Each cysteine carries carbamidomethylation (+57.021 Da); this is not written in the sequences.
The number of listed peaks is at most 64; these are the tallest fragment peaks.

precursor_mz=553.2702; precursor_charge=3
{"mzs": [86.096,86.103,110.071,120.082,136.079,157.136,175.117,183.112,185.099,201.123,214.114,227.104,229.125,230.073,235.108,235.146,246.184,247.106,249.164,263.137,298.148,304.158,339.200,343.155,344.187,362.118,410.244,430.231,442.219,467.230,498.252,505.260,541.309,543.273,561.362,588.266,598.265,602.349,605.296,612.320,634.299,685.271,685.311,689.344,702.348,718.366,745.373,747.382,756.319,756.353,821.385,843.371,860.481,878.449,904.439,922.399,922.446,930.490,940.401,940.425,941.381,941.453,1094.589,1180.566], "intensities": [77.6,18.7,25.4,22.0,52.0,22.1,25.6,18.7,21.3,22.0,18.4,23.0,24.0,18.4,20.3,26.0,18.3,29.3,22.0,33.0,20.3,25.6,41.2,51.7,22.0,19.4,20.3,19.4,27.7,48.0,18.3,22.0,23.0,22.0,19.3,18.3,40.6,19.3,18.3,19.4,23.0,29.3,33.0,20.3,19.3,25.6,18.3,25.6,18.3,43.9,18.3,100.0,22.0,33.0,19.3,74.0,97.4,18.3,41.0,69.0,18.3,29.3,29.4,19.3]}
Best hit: VYLDNLPSASMYER
Certainty: confident
Not ruled out: -
Elemental formula: C73H112N18O24S; Calculated monoisotopic mass: 1656.7818 Da; Share of listed intensity explained: 33%; Species: Homo sapiens; Observed mass: 1656.789 Da; Stretches of unproven order: V1-Y2, L3-N5, S8-A9
Interpreted peaks:
ion	m/z
y7	843.371
imm. L/I	86.096
y8-H2O	922.399
y8	940.425
y5++	343.155
y3	467.230
y4	598.265
b2	263.137
a2	235.146
y1	175.117
y2	304.158
b6	718.366
b5-NH3	588.266
b5	605.296

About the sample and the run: The biological source of the sample is Homo sapiens. Recorded for this sample: material: induced pluripotent stem cells; strain: 32R1-P32. Protease used: trypsin. The data come from TripleTOF 5600.